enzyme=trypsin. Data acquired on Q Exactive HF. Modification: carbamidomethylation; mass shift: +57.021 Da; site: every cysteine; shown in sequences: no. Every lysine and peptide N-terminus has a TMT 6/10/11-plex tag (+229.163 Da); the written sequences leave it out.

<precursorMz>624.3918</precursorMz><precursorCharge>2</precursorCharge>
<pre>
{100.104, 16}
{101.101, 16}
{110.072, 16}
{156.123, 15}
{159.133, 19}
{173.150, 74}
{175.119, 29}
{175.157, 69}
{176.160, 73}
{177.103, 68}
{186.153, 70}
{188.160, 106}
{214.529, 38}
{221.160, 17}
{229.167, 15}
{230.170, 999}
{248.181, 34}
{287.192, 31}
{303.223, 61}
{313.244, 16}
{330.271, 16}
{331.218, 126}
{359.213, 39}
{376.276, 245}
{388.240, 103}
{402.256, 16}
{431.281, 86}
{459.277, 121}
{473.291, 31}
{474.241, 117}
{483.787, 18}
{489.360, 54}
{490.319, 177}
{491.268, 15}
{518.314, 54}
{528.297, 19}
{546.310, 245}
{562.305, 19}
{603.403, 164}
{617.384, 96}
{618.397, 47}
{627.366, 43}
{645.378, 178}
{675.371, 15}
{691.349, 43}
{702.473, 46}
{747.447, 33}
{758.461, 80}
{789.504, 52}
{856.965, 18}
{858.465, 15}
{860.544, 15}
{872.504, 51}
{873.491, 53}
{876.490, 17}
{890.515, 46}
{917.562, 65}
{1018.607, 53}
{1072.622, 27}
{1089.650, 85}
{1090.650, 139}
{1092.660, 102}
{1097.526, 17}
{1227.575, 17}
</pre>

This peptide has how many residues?
8 residues long.

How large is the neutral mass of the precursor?
1246.769 Da, from (m/z − 1.00728) × 2.

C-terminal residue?
Lysine (K).

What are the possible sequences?
TGASVLNK [almost certain]

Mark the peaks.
{"cleaved tag": 230.170, "a1": 303.223, "b1": 331.218, "y1": 376.276, "b2": 388.240, "a3": 431.281, "b3": 459.277, "y2-17": 473.291, "y2": 490.319, "a4": 518.314, "b4-18": 528.297, "b4": 546.310, "y3": 603.403, "a5": 617.384, "b5-18": 627.366, "b5": 645.378, "y4": 702.473, "b6": 758.461, "y5": 789.504, "y6": 860.544, "b7": 872.504, "y7": 917.562}

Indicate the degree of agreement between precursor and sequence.
Theoretical m/z 624.3898; mass error +3.2 ppm.

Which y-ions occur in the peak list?
y1, y2, y3, y4, y5, y6 and y7.